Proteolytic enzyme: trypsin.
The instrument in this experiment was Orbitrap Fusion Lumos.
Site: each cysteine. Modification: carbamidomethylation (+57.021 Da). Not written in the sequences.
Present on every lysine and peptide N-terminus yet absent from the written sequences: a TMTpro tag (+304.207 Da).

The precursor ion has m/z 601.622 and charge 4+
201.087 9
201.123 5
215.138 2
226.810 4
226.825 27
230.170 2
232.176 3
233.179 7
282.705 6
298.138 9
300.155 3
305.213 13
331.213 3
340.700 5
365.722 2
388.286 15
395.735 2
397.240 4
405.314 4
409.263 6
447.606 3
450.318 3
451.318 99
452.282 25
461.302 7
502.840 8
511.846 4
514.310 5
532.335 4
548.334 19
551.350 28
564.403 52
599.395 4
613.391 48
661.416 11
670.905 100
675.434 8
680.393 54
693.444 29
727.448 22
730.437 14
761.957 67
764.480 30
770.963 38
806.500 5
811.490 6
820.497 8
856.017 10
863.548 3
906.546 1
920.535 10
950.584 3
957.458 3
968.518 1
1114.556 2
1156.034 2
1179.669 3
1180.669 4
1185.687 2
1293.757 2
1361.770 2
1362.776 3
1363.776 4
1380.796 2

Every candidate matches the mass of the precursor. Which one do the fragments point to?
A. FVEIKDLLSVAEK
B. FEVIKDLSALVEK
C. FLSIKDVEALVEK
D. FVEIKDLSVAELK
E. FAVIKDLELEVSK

(D)

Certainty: 0.99
Ions assigned: b6++ 670.91, y1 451.32, b8-H2O++ 761.96, b3 680.39, y2 564.40, b5++ 613.39, b8++ 770.96, y4 764.48, y3 693.44, b2 551.35, b1 452.28, b7++ 727.45, internal KD 548.33, cleaved tag 305.21, internal IKD 661.42, b11++ 920.54, b10++ 856.02, internal AE 201.09, y3-H2O 675.43, b9++ 820.50, b9-H2O++ 811.49, y2++ 282.71, internal LS 201.12, y7++ 532.34, y6 950.58, internal VAE 300.16, y5 863.55